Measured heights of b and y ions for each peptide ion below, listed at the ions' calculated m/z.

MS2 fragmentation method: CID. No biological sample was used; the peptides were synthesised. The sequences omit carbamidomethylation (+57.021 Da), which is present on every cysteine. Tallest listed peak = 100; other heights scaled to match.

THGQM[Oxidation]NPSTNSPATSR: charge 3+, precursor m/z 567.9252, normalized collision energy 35
239.1139 (5) [b2]
266.1479 (19) [y5++]
309.6639 (5) [y6++]
343.1398 (5) [b6++]
363.1987 (10) [y3]
391.6661 (10) [b7++]
417.2092 (14) [y8++]
424.1939 (5) [b4]
434.2358 (10) [y4]
435.1822 (43) [b8++]
460.7253 (10) [y9++]
485.7060 (29) [b9++]
509.2516 (43) [y10++]
531.2885 (90) [y5]
542.7275 (33) [b10++]
586.2435 (100) [b11++]
618.3206 (24) [y6]
670.2884 (10) [b13++]
685.2722 (29) [b6]
703.8201 (10) [y13++]
732.3635 (43) [y7]
764.3282 (10) [b15++]
833.4112 (29) [y8]
869.3571 (5) [b8]

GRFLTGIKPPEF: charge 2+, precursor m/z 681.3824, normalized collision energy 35
392.1816 (8) [y3]
474.2823 (1) [b4]
485.7953 (10) [b9++]
489.2344 (92) [y4]
534.3217 (2) [b10++]
575.3300 (2) [b5]
598.8430 (29) [b11++]
617.3293 (8) [y5]
632.3515 (1) [b6]
745.4355 (15) [b7]
787.4349 (2) [y7]
873.5305 (100) [b8]
888.4825 (2) [y8]
970.5833 (2) [b9]

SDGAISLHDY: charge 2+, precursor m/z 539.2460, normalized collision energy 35
182.0812 (3) [y1]
203.0663 (8) [b2]
260.0877 (12) [b3]
297.1081 (4) [y2]
331.1248 (25) [b4]
434.1670 (12) [y3]
444.2089 (33) [b5]
448.7090 (2) [b9++]
495.7300 (3) [y9++]
547.2511 (9) [y4]
634.2831 (100) [y5]
644.3250 (3) [b7]
747.3672 (53) [y6]
781.3839 (5) [b8]
818.4043 (5) [y7]
875.4258 (23) [y8]
896.4108 (4) [b9]

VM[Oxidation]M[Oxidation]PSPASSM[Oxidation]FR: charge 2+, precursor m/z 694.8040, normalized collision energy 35
247.1111 (18) [b2]
322.1874 (2) [y2]
394.1465 (24) [b3]
449.7080 (2) [y8++]
469.2228 (2) [y3]
498.2344 (4) [y9++]
556.2548 (8) [y4]
571.7521 (51) [y10++]
578.2313 (8) [b5]
643.2868 (13) [y5]
645.2698 (16) [y11++]
714.3239 (1) [y6]
746.3212 (7) [b7]
811.3767 (33) [y7]
833.3532 (5) [b8]
898.4088 (4) [y8]
995.4615 (100) [y9]
1067.4207 (2) [b10]
1142.4969 (35) [y10]
1214.4890 (3) [b11]

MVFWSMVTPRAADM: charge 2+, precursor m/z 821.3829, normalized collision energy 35
378.1846 (4) [b3]
563.2606 (3) [y5]
564.2639 (7) [b4]
632.7943 (5) [y11++]
651.2960 (8) [b5]
653.8254 (2) [b11++]
660.3134 (100) [y6]
689.3439 (6) [b12++]
706.3285 (14) [y12++]
746.8574 (12) [b13++]
755.8627 (2) [y13++]
761.3610 (90) [y7]
782.3364 (16) [b6]
860.4294 (31) [y8]
881.4048 (36) [b7]
982.4525 (36) [b8]
991.4700 (17) [y9]
1078.5020 (27) [y10]
1079.5052 (8) [b9]
1235.6063 (2) [b10]
1264.5813 (8) [y11]
1306.6436 (1) [b11]
1377.6807 (5) [b12]
1411.6497 (5) [y12]

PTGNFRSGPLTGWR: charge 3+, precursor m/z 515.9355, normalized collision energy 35
175.1190 (1) [y1]
199.1077 (4) [b2]
260.1373 (2) [y4++]
337.1745 (1) [b6++]
365.2057 (1) [y6++]
370.1721 (1) [b4]
418.2197 (3) [y3]
457.7276 (1) [b9++]
564.7935 (1) [b11++]
588.8173 (4) [y10++]
593.3042 (1) [b12++]
632.3515 (2) [y5]
645.8387 (6) [y11++]
673.3416 (2) [b6]
674.3495 (58) [y12++]
724.8733 (100) [y13++]
786.4257 (1) [y7]
873.4577 (1) [y8]

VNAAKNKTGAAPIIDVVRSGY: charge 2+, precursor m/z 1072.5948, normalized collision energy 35
356.1928 (4) [b4]
482.2358 (7) [y4]
484.2878 (3) [b5]
513.7881 (1) [b11++]
581.3042 (13) [y5]
598.3307 (11) [b6]
680.3726 (63) [y6]
709.8856 (4) [y14++]
726.4257 (11) [b7]
773.9330 (7) [y15++]
795.3995 (23) [y7]
827.4734 (5) [b8]
830.9545 (3) [y16++]
831.9805 (1) [b17++]
884.4948 (5) [b9]
895.0020 (16) [y17++]
908.4836 (16) [y8]
910.0311 (15) [b18++]
930.5205 (16) [y18++]
953.5471 (7) [b19++]
955.5320 (16) [b10]
966.0391 (16) [y19++]
982.0578 (16) [b20++]
1021.5677 (3) [y9]
1023.0605 (10) [y20++]
1026.5691 (39) [b11]
1118.6205 (100) [y10]
1123.6218 (2) [b12]
1189.6576 (47) [y11]
1236.7059 (8) [b13]
1260.6947 (16) [y12]
1317.7162 (71) [y13]
1349.7899 (10) [b14]
1418.7638 (79) [y14]
1464.8169 (32) [b15]
1546.8588 (32) [y15]
1563.8854 (4) [b16]
1660.9017 (38) [y16]
1662.9537 (7) [b17]
1788.9967 (4) [y17]

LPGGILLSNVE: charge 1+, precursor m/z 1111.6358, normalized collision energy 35
325.1870 (3) [b4]
438.2711 (13) [b5]
551.3552 (39) [b6]
664.4392 (31) [b7]
674.3719 (8) [y6]
751.4713 (10) [b8]
787.4560 (3) [y7]
844.4775 (3) [y8]
865.5142 (21) [b9]
901.4989 (11) [y9]
964.5826 (100) [b10]
998.5517 (24) [y10]

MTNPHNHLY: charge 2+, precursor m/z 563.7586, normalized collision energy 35
182.0812 (2) [y1]
233.0954 (6) [b2]
295.1652 (8) [y2]
342.1666 (12) [y5++]
347.1384 (3) [b3]
390.6930 (3) [y6++]
416.6796 (15) [b7++]
432.2242 (5) [y3]
447.7145 (24) [y7++]
473.2216 (100) [b8++]
498.2383 (14) [y8++]
546.2671 (26) [y4]
581.2501 (4) [b5]
683.3260 (5) [y5]
695.2930 (4) [b6]
780.3787 (44) [y6]
832.3519 (18) [b7]
894.4217 (11) [y7]
945.4360 (3) [b8]
995.4694 (3) [y8]

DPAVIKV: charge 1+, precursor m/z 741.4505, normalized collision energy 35
246.1812 (2) [y2]
284.1241 (8) [b3]
359.2653 (6) [y3]
383.1925 (18) [b4]
458.3337 (2) [y4]
496.2766 (23) [b5]
529.3708 (2) [y5]
624.3715 (4) [b6]
626.4236 (100) [y6]

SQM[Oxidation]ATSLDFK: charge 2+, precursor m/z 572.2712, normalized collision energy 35
216.0979 (28) [b2]
294.1812 (27) [y2]
363.1333 (11) [b3]
409.2082 (16) [y3]
434.1704 (8) [b4]
464.7259 (7) [y8++]
522.2922 (9) [y4]
528.7551 (4) [y9++]
535.2181 (7) [b5]
609.3243 (26) [y5]
622.2501 (2) [b6]
710.3719 (36) [y6]
735.3342 (5) [b7]
781.4091 (51) [y7]
850.3611 (18) [b8]
928.4445 (100) [y8]
997.4295 (5) [b9]

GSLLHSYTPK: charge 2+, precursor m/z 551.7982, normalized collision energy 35
244.1656 (25) [y2]
258.1448 (21) [b3]
298.1579 (2) [y5++]
345.2133 (12) [y3]
366.6874 (25) [y6++]
371.2289 (9) [b4]
423.2294 (39) [y7++]
430.2191 (13) [b8++]
478.7455 (3) [b9++]
479.7715 (29) [y8++]
508.2878 (44) [b5]
523.2875 (15) [y9++]
595.3198 (51) [b6]
732.3675 (100) [y6]
758.3832 (8) [b7]
845.4516 (29) [y7]
859.4308 (48) [b8]
956.4836 (7) [b9]
958.5356 (2) [y8]

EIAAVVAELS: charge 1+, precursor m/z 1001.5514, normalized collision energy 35
484.2766 (2) [b5]
583.3450 (5) [b6]
654.3821 (8) [b7]
783.4247 (40) [b8]
896.5088 (100) [b9]

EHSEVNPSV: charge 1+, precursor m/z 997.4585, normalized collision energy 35
302.1711 (4) [y3]
416.2140 (17) [y4]
483.1834 (7) [b4]
582.2518 (40) [b5]
644.3250 (6) [y6]
696.2947 (100) [b6]
731.3570 (14) [y7]
793.3475 (3) [b7]
868.4159 (4) [y8]
880.3795 (22) [b8]